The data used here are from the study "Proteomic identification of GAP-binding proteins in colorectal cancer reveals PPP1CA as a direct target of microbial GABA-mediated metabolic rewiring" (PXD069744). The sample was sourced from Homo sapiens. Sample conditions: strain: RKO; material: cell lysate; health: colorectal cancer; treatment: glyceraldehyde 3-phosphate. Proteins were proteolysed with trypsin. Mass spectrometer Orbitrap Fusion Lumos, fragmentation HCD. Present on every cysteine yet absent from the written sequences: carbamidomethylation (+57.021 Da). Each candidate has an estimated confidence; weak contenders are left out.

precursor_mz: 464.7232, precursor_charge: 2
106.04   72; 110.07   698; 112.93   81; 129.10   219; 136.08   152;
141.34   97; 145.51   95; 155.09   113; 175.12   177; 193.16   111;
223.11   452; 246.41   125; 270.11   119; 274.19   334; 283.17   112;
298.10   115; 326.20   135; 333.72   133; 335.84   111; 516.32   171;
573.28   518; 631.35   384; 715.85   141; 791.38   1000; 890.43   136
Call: HCDLQ[Deamidated]VR [confident]
Mods: deamidation on Q5
Theoretical neutral mass: 927.4233 Da
Error: +9.2 ppm
From protein: Eukaryotic translation initiation factor 3 subunit A (EIF3A, Q14152)
Position in protein: 477-483
Precursor neutral mass: 927.432 Da
Order taken from the database: L4-Q5
Peak annotations: [(110.07, "immonium H"), (175.12, "y1"), (270.11, "a2"), (274.19, "y2"), (298.10, "b2"), (516.32, "y4"), (631.35, "y5"), (791.38, "y6")]